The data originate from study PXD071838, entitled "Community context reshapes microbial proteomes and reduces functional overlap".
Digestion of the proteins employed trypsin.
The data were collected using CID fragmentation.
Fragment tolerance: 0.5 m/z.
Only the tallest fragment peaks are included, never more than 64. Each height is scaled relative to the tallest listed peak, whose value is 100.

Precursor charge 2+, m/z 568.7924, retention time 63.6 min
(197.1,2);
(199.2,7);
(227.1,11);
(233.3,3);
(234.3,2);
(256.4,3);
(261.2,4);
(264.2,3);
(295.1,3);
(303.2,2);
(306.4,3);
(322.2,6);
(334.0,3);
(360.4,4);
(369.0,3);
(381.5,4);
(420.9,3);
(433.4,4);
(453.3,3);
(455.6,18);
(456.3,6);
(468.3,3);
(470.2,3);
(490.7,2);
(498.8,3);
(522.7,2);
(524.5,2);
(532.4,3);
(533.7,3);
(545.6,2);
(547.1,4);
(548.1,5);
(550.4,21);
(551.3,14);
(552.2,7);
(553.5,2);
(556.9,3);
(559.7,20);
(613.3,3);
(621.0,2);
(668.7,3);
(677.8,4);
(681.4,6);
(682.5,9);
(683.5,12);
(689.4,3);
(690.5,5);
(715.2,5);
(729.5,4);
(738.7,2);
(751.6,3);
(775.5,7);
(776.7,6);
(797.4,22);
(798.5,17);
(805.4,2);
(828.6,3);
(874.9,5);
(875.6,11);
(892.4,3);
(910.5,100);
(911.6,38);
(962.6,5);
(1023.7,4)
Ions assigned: y3 +MFR 453.3; y5 +ND 682.5; y6 +D 797.4; y7 +I 910.5; y7++ 455.6; b2 +IL 227.1; b8 962.6; y4-H2O 550.4; y7-H2O 892.4; a2 199.2; prec-H2O++ 559.7; y7 isotope 911.6
Putative IDs:
1. ILIDNDMFR: 99%
Formula: C50H81N13O15S; Monoisotopic mass: 1135.5696 Da; Precursor error: +0.6 ppm; Intensity explained: 53%; Bond coverage: 5 of 8; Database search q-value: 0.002; Protein match: DUF4132 domain-containing protein (SAMN02745229_02635, A0A1M5ZTS7); Residues: 246-254; Taxon: Butyrivibrio fibrisolvens